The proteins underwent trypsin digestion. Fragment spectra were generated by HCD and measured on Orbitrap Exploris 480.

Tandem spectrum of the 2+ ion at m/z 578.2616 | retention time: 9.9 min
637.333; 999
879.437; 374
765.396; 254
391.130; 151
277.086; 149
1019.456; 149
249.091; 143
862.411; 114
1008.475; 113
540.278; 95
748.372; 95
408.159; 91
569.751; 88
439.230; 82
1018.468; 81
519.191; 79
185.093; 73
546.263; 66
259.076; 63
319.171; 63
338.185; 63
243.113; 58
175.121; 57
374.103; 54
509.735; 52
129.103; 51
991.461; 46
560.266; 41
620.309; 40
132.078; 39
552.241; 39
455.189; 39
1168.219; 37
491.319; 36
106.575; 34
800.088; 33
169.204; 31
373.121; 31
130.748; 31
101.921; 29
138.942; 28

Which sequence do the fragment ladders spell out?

From precursor m/z 578.2616 and charge 2+, the neutral mass comes to 1154.509 Da.

y ladder (C-terminus first), start = water + proton (19.018):
y1 175.121: +156.103 = R
y2 338.185: +163.064 = Y
y3 439.230: +101.045 = T
y4 540.278: +101.048 = T
y5 637.333: +97.055 = P
y6 765.396: +128.063 = Q
y7 879.437: +114.041 = N
y8 1008.475: +129.038 = E
The whole peptide (MH+) lies 147.04 above the last y ion, matching M(+15.99)

b fragments, read from the N-terminus, starting with one proton (1.007):
b2 277.086: +276.079 = a gap that could be E + M(+15.99)
b3 391.130: +114.044 = N
b4 519.191: +128.061 = Q

The matched peptide reads M(+15.99)ENQPTTYR and has a calculated mass of 1154.503 Da.

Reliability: 99%
Matched peaks:
| m/z | ion |
|---|---|
| 175.121 | y1 |
| 249.091 | a2 |
| 259.076 | b2-H2O |
| 277.086 | b2 |
| 319.171 | y5++ |
| 338.185 | y2 |
| 373.121 | b3-H2O |
| 374.103 | b3-NH3 |
| 391.130 | b3 |
| 439.230 | y3 |
| 455.189 | b4-CH4SO |
| 519.191 | b4 |
| 540.278 | y4 |
| 546.263 | parent-CH4SO++ |
| 552.241 | b5-CH4SO |
| 569.751 | parent-NH3++ |
| 620.309 | y5-NH3 |
| 637.333 | y5 |
| 748.372 | y6-NH3 |
| 765.396 | y6 |
| 862.411 | y7-NH3 |
| 879.437 | y7 |
| 991.461 | y8-NH3 |
| 1008.475 | y8 |